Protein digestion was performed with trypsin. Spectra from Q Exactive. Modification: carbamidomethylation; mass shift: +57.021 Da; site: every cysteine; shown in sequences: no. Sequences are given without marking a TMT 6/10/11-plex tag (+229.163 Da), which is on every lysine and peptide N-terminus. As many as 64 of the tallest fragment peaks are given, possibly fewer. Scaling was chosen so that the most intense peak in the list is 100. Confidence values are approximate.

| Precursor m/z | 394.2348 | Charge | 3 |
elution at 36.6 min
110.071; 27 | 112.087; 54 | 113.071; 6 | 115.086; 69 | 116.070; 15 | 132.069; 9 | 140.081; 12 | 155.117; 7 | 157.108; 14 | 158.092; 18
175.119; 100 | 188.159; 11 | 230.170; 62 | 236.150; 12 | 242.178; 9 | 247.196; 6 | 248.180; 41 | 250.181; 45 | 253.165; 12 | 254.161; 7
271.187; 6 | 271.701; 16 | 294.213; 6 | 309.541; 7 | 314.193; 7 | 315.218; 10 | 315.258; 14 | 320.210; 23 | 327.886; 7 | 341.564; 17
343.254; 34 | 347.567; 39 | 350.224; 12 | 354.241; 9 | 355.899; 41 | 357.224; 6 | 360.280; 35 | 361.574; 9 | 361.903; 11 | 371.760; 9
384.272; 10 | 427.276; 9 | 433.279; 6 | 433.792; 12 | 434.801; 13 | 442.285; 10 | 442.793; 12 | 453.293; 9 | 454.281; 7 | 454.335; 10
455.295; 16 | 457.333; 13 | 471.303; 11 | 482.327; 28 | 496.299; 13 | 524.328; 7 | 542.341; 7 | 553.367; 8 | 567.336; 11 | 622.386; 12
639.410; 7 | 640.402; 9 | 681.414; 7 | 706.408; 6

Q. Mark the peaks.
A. 175.119 is y1 +R, 343.254 is b1 +L, 250.181 is b2^2+ +R, 157.108 is y1-H2O, 158.092 is y1-NH3, 314.193 is y2-NH3, 427.276 is y3-NH3, 482.327 is b2-NH3, 553.367 is b3-NH3, 639.410 is b4-H3PO4, 320.210 is b4-H3PO4^2+, 315.258 is a1, 361.574 is precursor-H3PO4^3+, 112.087 is immonium R-NH3, 230.170 is intact tag

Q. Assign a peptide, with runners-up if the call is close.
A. LRAS(+79.97)IRR
How sure: 0.98

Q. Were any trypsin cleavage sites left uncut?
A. 2 missed: after R2 and R6.

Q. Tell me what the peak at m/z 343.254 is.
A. You are looking at b1 at m/z 343.254, which corresponds to the first residue (L), charge 1+.

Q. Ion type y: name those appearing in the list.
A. y1.

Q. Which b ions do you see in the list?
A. b1 and b2.